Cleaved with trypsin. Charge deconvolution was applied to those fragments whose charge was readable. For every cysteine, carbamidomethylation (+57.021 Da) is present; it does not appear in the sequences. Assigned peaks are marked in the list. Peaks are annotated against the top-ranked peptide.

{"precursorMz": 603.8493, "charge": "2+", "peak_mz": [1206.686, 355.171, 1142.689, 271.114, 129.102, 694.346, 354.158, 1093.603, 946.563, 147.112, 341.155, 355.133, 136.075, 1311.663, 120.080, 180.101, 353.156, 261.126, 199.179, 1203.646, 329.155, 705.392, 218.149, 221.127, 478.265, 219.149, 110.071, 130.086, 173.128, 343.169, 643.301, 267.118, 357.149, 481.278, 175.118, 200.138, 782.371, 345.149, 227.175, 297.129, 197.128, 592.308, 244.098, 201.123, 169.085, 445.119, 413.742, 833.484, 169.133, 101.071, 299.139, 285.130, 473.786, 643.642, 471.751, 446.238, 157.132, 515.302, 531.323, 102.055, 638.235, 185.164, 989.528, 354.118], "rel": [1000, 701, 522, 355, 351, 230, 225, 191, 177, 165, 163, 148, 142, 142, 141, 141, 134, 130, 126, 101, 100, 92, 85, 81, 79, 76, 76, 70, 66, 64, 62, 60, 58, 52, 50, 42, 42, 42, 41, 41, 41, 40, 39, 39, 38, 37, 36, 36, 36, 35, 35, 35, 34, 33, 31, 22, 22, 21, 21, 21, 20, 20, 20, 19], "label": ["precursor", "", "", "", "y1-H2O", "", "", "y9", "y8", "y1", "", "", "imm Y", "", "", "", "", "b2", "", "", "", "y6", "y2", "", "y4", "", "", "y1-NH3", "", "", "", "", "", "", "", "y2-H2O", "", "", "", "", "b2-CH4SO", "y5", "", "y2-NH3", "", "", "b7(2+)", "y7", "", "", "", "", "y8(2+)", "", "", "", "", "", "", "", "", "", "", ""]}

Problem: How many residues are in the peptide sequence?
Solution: It has 10 residues.

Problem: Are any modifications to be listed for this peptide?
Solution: The answer is yes: oxidation on M2.

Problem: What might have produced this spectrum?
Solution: IM(+15.99)LKLNPYAK, confident

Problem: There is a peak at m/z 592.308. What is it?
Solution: The peak at m/z 592.308 is assigned to y5, which represents the last 5 residues (NPYAK), charge 1+.

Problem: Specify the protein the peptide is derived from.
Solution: Large ribosomal subunit protein uL4 (RPL4, P36578, Homo sapiens), residues 324 to 333 (other genes whose proteins hold it: 1).